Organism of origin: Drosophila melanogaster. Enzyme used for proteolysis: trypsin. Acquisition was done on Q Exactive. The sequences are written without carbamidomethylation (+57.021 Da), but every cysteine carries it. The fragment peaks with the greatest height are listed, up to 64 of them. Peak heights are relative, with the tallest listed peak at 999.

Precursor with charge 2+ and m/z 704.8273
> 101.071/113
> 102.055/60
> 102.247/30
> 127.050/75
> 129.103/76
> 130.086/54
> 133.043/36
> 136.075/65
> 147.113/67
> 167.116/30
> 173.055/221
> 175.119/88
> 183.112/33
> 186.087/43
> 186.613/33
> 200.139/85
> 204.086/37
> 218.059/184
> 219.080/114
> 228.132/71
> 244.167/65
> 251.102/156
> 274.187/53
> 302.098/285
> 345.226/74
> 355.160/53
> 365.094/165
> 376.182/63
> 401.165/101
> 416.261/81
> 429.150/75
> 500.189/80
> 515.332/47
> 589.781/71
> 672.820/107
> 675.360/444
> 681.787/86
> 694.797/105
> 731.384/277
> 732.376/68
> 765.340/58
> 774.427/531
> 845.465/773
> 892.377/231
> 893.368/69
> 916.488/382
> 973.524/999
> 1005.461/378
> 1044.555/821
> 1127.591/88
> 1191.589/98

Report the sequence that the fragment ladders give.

For the precursor at m/z 704.8273 in charge state 2+, the neutral mass is 1407.640 Da.

Start at 19.018 (water plus a proton) and follow the y series from the C-terminus:
y1 175.119: +156.101 = R
y2 274.187: +99.068 = V
y3 345.226: +71.039 = A
y4 416.261: +71.035 = A
y5 515.332: +99.071 = V
y6 675.360: +160.028 = C(+57.02)
y7 774.427: +99.067 = V
y8 845.465: +71.038 = A
y? 973.524: +128.059 = tentatively Q, or A + G, order unknown
y? 1044.555: +71.031 = A
y? 1191.589: +147.034 = M(+15.99)
What remains between the final y ion and the whole peptide (MH+)? 217.06 = tentatively C(+57.02) + G, order unknown

For the b series, read from the N-terminus and start from a proton (1.007):
b2 218.059: +217.052 = tentatively C(+57.02) + G, order unknown
b3 365.094: +147.035 = M(+15.99)

So far the sequence reads {217.052}M(+15.99)A{128.059}AVCVAAVR, with masses in place of the unread parts.

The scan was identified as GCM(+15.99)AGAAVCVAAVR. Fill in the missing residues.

The gap of 217.052 is GC(+57.02), calculated 217.052.
The gap of 128.059 is GA, calculated 128.059.
Its calculated mass is 1407.642 Da, and the precursor gives 1407.640.

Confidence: secure
Labelled peaks: 133.04 [imm C(cam)], 175.12 [y1], 218.06 [b2], 219.08 [internal M(+15.99)A], 274.19 [y2], 345.23 [y3], 365.09 [b3], 416.26 [y4], 500.19 [b6-CH4SO], 515.33 [y5], 675.36 [y6], 774.43 [y7], 845.47 [y8], 973.52 [y10], 1044.56 [y11], 1127.59 [y12-CH4SO], 1191.59 [y12]